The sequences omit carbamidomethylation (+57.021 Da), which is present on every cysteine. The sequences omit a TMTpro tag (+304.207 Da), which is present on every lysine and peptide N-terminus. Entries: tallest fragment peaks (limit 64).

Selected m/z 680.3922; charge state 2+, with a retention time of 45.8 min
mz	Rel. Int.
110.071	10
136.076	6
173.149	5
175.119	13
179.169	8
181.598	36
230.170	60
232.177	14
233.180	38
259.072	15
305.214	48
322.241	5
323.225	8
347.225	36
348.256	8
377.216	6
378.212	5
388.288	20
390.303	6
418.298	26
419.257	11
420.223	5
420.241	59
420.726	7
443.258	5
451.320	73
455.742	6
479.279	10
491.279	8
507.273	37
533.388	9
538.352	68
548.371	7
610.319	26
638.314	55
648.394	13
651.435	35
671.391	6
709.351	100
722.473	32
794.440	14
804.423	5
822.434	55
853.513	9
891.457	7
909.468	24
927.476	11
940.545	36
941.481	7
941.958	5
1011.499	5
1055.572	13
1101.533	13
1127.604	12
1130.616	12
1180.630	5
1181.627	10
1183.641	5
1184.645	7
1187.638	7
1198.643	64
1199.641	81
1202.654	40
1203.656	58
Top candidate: DSMALSK 99%
Calculated mass: 1358.7725 Da
Precursor mass error: -1.9 ppm
Matched intensity: 48%
Bond coverage: 6 of 6
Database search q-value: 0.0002
Protein: L-serine dehydratase/L-threonine deaminase (Sds, Q8VBT2)
Location: 15-21
Species: Mus musculus
Observed mass: 1358.770 Da
Residues whose order the peaks leave open: none
Peak labels:
mz,ion
451.320,y1
538.352,y2
651.435,y3
722.473,y4
853.513,y5
940.545,y6
420.241,b1
507.273,b2
638.314,b3
709.351,b4
822.434,b5
909.468,b6
804.423,b5-H2O
891.457,b6-H2O
479.279,a2
610.319,a3
794.440,a5
671.391,parent-H2O 2+
305.214,cleaved tag

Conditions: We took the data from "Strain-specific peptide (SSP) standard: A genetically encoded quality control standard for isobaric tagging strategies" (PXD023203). The biological material was derived from Mus musculus. Cleaved with trypsin. The peptide ions were fragmented by HCD; the mass spectrometer was Orbitrap Eclipse.